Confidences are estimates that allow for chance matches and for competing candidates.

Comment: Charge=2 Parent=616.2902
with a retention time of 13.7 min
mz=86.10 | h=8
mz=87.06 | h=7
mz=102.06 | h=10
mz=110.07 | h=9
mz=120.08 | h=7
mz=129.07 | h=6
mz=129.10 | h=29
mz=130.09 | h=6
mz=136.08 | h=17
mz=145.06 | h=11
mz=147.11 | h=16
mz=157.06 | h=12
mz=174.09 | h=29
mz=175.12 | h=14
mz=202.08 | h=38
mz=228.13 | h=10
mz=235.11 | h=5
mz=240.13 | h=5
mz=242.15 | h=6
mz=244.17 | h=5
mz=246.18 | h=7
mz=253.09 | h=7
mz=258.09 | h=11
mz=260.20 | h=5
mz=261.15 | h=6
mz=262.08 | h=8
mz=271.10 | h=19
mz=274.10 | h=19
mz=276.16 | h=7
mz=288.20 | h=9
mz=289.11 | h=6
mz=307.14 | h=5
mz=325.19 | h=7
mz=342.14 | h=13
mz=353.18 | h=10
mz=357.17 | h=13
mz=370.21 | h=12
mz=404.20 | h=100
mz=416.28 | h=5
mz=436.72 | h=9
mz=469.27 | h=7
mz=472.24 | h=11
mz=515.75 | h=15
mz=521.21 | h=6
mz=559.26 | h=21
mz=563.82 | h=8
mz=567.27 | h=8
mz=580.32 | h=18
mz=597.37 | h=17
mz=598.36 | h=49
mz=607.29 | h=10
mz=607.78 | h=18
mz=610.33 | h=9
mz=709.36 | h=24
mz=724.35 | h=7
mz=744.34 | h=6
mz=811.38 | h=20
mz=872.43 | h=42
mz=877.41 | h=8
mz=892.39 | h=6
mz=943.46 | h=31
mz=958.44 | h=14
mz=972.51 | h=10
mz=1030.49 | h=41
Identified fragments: 147.11 -> y1 +K, 580.32 -> y4 +NYR, 709.36 -> y5 +E, 872.43 -> y6 +Y, 436.72 -> y6++, 943.46 -> y7 +A, 472.24 -> y7++, 1030.49 -> y8 +S, 515.75 -> y8++, 559.26 -> y9++ +S, 202.08 -> b2 +NS, 289.11 -> b3 +S, 129.10 -> y1-H2O, 130.09 -> y1-NH3, 271.10 -> b3-H2O, 342.14 -> b4-H2O, 87.06 -> a1, 174.09 -> a2, 607.29 -> p-H2O++, 607.78 -> p-NH3++, 235.11 -> internal AY, 102.06 -> imm. E, 136.08 -> imm. Y
Top candidate: NSSAYENYRK, very high
PTMs: none
Calculated mass: 1230.5629 Da
Error: +2.4 ppm
Cleavages seen: 7 of 9
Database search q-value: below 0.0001
Precursor neutral mass: 1230.566 Da
Stretches of unproven order: N7-R9

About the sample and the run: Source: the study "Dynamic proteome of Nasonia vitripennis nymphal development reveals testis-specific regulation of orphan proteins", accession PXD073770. Species: Nasonia vitripennis. Digestion was done with trypsin. Measured on Q Exactive HF.